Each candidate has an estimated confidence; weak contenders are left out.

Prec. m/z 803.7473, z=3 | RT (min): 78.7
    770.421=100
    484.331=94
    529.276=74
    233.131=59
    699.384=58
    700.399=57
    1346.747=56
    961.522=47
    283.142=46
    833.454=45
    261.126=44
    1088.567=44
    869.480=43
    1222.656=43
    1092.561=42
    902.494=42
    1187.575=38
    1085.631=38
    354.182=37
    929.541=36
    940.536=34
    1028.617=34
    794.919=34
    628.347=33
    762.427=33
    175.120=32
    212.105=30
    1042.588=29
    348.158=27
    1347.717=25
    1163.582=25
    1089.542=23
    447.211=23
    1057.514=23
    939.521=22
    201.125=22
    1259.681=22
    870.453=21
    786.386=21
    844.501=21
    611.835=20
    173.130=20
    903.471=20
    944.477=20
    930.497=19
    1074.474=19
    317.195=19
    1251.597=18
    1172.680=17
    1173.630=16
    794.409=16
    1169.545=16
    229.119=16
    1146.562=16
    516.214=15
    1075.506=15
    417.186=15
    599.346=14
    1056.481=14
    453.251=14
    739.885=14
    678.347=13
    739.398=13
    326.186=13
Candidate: VESTADDLGDALPGGAAVAAVPDAAR (very likely)
Theoretical neutral mass: 2408.1819 Da
Explained intensity: 34%
Backbone bonds with an ion: 11 of 25
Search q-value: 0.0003
Marked peaks:
ion	m/z
y1	175.120
a2	201.125
int PGG	212.105
b2	229.119
int PGGA	283.142
y3	317.195
int PGGAA	354.182
int PGGAAV	453.251
y5	529.276
y14++	611.835
y6	628.347
y7	699.384
y8	770.421
y9	869.480
y10	940.536
b11	1074.474
y25-H2O++	1146.562
b12-H2O	1169.545
y14	1222.656

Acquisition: The sample was prepared from Homo sapiens. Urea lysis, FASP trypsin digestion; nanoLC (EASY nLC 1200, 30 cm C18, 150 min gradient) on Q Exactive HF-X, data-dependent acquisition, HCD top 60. The proteins were cleaved with trypsin. Spectra were acquired by HCD fragmentation.